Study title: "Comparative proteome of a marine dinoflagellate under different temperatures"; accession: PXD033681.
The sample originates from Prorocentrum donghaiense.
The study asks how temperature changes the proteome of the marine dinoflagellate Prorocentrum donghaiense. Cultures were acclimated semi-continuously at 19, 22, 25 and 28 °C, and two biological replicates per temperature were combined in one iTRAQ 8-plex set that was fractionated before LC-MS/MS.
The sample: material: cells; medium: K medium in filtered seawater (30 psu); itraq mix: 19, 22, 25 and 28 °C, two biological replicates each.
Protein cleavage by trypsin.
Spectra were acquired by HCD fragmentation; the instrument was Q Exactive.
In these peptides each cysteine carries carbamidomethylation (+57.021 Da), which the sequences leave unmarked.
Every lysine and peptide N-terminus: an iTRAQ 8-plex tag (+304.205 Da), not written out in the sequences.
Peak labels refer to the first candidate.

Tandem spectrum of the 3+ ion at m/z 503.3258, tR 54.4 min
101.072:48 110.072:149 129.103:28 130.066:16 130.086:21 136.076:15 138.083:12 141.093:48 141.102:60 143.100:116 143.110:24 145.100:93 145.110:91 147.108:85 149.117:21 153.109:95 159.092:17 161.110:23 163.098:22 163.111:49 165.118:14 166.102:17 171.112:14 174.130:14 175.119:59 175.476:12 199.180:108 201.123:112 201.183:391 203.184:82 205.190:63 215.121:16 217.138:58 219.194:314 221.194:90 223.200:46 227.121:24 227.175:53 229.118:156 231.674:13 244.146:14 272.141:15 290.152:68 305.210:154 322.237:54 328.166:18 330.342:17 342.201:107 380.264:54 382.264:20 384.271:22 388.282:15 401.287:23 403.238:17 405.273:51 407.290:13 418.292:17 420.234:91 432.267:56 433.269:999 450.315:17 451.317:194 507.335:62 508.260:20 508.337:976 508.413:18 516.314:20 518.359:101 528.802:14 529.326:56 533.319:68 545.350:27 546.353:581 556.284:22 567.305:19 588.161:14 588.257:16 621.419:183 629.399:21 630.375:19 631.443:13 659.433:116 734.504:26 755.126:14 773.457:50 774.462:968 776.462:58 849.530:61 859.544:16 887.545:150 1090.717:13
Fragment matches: 451.317 -> y1, 508.337 -> y2, 621.419 -> y3, 734.504 -> y4, 849.530 -> y5, 433.269 -> b1, 546.353 -> b2, 659.433 -> b3, 774.462 -> b4, 887.545 -> b5, 529.326 -> b2-NH3, 405.273 -> a1, 518.359 -> a2, 631.443 -> a3, 171.112 -> internal LG, 199.180 -> internal LI-CO, 201.123 -> internal ID-CO, 227.175 -> internal LI, 229.118 -> internal ID, 342.201 -> internal LID, 101.072 -> immonium Q, 305.210 -> tag ion
Candidates, best first: {"QLIDLLGK": 0.99}
Precursor error: -2.6 ppm; Explained intensity: 62%; Source protein: PCI domain-containing protein (PCOR1329_LOCUS64424, A0ABN9W960)